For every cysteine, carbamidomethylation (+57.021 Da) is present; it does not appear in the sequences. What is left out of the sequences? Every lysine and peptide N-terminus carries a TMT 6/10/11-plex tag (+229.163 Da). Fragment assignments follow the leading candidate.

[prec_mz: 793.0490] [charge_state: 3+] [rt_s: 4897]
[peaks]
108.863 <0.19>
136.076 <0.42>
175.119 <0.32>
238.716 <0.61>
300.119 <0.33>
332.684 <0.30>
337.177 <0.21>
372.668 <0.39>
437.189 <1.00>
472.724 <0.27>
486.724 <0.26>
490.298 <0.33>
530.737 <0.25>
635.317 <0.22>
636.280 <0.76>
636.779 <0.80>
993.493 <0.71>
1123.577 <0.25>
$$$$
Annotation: 136.08 [Imm-Y], 175.12 [y1+], 300.12 [int PSD], 372.67 [b3++], 437.19 [b4++], 486.72 [b5++], 490.30 [y4+], 636.28 [b8++], 636.78 [b8++ isotope], 993.49 [y8+]
Peptide: RY[Phospho]DEVPSDLPYQDTTIR
Chance of being right: 90%
Chemical formula: C98[13C]4H159N25[15N]O37P; Theoretical neutral mass: 2376.1202 Da; Mass error: +2.1 ppm; Explained intensity: 70%; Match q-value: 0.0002; Organism: Homo sapiens; Order not fixed by the main ion series: R1-D3, P6-D8, P10-D13, T14-I16

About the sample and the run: Organism: Homo sapiens. Sample details: material: epithelial cells; health: HER2-positive breast cancer; extract: phosphotyrosine immunoprecipitation and IMAC phosphopeptide enrichment. Proteins were digested with trypsin. Instrument and fragmentation method: Q Exactive, HCD.